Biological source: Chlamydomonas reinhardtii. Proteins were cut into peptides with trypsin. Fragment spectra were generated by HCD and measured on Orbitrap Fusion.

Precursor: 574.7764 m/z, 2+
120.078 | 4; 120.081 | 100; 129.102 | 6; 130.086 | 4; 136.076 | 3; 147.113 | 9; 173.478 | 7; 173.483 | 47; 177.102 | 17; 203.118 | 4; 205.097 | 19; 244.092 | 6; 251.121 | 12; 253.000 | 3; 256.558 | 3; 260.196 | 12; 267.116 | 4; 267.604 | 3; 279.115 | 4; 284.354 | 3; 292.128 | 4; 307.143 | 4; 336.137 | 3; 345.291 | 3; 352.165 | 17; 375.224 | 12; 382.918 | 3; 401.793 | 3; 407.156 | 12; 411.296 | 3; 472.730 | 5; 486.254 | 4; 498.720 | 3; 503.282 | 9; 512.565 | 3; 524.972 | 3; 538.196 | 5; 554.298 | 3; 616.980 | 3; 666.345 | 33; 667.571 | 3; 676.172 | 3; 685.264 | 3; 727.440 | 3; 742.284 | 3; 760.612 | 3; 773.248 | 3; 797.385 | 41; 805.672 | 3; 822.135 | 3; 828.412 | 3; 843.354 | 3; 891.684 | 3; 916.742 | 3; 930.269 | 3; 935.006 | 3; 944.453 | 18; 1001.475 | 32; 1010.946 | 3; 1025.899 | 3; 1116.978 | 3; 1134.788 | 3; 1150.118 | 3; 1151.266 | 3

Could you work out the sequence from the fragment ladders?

Taking the precursor at m/z 574.7764 with its charge of 2+, we get a neutral mass of 1147.538 Da.

y series, read from the C-terminus, beginning at water plus a proton (19.018):
y1 147.113: +128.095 = K
y2 260.196: +113.083 = L/I
y3 375.224: +115.028 = D
y4 503.282: +128.058 = Q
y5 666.345: +163.063 = Y
y6 797.385: +131.040 = M
y7 944.453: +147.068 = F
y8 1001.475: +57.022 = G
Beyond the last y ion, up to the whole peptide (MH+): 147.07 = F

b series, N-terminal end first, starting from the mass of a proton (1.007):
b2 205.097: +204.090 = a gap consistent with F + G
b3 352.165: +147.068 = F

The sequence assigned to this spectrum is FGFMYQDLK, and its computed mass is 1147.537 Da. These steps cannot tell L from I.

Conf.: near certain, 99%
Fragment ions: 147.113 [y(1) +K], 260.196 [y(2) +L], 375.224 [y(3) +D], 503.282 [y(4) +Q], 666.345 [y(5) +Y], 797.385 [y(6) +M], 944.453 [y(7) +F], 472.730 [y(7)++], 1001.475 [y(8) +G], 205.097 [b(2) +FG], 352.165 [b(3) +F], 129.102 [y(1)-H2O], 130.086 [y(1)-NH3], 486.254 [y(4)-NH3], 177.102 [a(2)], 244.092 [QD internal], 251.121 [FM-CO internal], 279.115 [FM internal], 292.128 [YQ internal], 336.137 [GFM internal], 407.156 [YQD internal], 538.196 [MYQD internal], 120.081 [F immonium], 136.076 [Y immonium]